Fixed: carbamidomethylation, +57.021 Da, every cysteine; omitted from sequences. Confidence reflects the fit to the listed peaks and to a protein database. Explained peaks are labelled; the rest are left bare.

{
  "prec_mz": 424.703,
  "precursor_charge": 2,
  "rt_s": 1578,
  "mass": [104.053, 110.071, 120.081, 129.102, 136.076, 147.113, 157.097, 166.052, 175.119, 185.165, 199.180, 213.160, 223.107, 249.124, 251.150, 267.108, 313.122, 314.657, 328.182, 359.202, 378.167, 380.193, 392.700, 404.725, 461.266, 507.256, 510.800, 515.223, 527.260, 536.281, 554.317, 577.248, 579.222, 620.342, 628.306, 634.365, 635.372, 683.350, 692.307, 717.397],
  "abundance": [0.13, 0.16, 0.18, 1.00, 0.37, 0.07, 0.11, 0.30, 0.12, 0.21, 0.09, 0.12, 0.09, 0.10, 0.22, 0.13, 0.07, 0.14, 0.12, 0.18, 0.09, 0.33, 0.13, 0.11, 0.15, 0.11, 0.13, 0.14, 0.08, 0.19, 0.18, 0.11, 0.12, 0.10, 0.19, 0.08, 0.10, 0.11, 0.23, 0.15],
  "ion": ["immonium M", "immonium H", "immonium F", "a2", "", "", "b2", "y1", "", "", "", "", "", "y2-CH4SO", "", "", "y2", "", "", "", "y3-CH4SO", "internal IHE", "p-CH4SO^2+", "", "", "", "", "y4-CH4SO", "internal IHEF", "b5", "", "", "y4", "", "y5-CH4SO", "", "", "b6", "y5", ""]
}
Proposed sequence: GVIHEFM[Oxidation] (confidence 99%)
PTMs: oxidation on M7
Matched intensity: 54%
Cleavages seen: 4 of 6
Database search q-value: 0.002
Measured neutral mass: 847.391 Da
Specificity: one end was not made by the enzyme

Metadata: MS2 spectra: HCD, acquired on Orbitrap Fusion ETD. The sample consists of synthetic peptides.